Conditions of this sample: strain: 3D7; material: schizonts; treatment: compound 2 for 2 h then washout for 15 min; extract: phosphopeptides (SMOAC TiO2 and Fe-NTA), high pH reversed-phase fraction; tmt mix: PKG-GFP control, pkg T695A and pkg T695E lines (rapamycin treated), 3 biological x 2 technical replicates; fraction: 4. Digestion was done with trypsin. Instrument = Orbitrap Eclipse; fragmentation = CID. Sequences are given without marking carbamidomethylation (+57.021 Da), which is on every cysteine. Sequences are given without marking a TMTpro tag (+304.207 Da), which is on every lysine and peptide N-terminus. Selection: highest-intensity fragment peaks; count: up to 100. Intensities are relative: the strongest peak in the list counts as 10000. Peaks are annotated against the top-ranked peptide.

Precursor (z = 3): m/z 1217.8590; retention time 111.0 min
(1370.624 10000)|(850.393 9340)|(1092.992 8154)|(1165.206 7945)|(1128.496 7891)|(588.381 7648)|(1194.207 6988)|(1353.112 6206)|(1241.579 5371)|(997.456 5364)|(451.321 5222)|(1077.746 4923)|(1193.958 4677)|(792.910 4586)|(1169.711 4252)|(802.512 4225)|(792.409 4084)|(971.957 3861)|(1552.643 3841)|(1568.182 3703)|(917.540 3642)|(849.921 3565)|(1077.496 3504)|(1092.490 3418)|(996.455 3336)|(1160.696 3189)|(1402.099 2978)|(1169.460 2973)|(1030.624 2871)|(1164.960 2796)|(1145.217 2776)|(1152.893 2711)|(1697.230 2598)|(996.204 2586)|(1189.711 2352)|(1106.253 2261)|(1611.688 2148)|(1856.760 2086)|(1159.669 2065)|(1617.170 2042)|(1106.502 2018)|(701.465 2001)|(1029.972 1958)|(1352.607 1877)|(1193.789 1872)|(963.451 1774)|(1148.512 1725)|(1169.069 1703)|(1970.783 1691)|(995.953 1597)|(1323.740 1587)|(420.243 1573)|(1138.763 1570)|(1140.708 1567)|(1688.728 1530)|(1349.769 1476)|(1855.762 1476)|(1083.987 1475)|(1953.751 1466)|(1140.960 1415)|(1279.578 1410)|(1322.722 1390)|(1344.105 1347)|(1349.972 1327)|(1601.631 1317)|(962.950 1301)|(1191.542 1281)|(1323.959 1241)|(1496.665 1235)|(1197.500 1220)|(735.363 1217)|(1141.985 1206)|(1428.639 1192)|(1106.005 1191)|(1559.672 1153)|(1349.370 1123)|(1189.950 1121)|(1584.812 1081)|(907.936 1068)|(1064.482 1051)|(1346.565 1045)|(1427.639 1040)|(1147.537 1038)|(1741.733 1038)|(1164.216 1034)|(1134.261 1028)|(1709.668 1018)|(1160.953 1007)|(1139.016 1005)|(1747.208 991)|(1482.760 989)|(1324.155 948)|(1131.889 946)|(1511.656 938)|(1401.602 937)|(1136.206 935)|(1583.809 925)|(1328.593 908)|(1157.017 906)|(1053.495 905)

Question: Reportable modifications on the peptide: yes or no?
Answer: Yes, the peptide has phosphorylation on S11.

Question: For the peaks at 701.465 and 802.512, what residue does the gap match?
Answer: It works out to 101.047, which fits threonine (T) (residue mass 101.048).

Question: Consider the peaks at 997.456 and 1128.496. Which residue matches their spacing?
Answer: For a gap of 131.040, the match is methionine (M), with residue mass 131.040.

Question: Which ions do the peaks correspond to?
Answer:
mz,ion
451.321,y1 +K
588.381,y2 +H
701.465,y3 +L
802.512,y4 +T
917.540,y5 +D
1030.624,y6 +L
1159.669,y7 +E
1322.722,y8 +Y
1482.760,y9 +C
1583.809,y10 +T
792.409,y10++
849.921,y11++ +D
971.957,y13++ +ED
1401.602,y20++
420.243,b1 +D
735.363,b4 +NSN
850.393,b5 +D
997.456,b6 +F
1128.496,b7 +M
1241.579,b8 +L
1370.624,b9 +E
1427.639,b10 +G
1709.668,b12 +S[Phospho]D
1953.751,b14 +ED
962.950,y13-H2O++
963.451,y13-NH3++
1092.490,y16-H3PO4++
1157.017,y17-H3PO4++
1197.500,y17-NH3++
1352.607,b9-H2O
1496.665,b11-H3PO4
1611.688,b12-H3PO4
1855.762,b14-H3PO4
1970.783,b15-H3PO4
792.910,y10++ M+1
1092.992,y16-H3PO4++ M+1
1402.099,y20++ M+1
1428.639,b10 M+1
1584.812,y10 M+1
1856.760,b14-H3PO4 M+1

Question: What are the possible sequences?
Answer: DNSNDFMLEGS[Phospho]DEDDTCYELDTLHK (confident)